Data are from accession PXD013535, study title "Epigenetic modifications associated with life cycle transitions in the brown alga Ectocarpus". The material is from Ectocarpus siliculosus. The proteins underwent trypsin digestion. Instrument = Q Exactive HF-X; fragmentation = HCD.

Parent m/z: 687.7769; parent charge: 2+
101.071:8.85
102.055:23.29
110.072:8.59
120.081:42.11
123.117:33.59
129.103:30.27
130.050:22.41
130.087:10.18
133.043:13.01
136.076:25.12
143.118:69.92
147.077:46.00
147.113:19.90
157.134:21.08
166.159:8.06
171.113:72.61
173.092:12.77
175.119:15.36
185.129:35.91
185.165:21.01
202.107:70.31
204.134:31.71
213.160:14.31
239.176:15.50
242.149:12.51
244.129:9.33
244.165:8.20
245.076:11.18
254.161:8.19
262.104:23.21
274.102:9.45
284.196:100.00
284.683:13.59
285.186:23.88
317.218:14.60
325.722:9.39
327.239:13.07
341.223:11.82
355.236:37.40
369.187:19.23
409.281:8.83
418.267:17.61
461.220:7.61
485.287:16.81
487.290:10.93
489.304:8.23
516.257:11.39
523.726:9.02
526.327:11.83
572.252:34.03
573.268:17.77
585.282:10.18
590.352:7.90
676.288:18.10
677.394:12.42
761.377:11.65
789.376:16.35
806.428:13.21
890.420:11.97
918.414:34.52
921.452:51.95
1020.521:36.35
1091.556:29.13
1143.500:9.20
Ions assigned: 101.071: immonium Q, 120.081: immonium F, 130.050: y1-NH3+, 147.077: y1+, 245.076: y2-NH3+, 262.104: y2+, 274.102: b3+
Rank 1: TGDTFSGNAFDDQ
Certainty: fairly high
Could also be: none
Mass error: +1.5 ppm
Bonds covered: 3 of 12
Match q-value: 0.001
Protein match: peptidylprolyl isomerase (Esi_0187_0002, D7FP62)
Position in protein: 215-227
Protein's organism: Ectocarpus siliculosus
Probable second peptide in the scan: GILAVDESTATIGK (2+, m/z 687.88): 147.113: y1+, 171.113: b2+, 204.134: y2+, 284.196: b3+, 317.218: y3+, 355.236: b4+, 418.267: y4+, 489.304: y5+, 590.352: y6+, 806.428: y8+, 921.452: y9+, 1020.521: y10+, 1091.556: y11+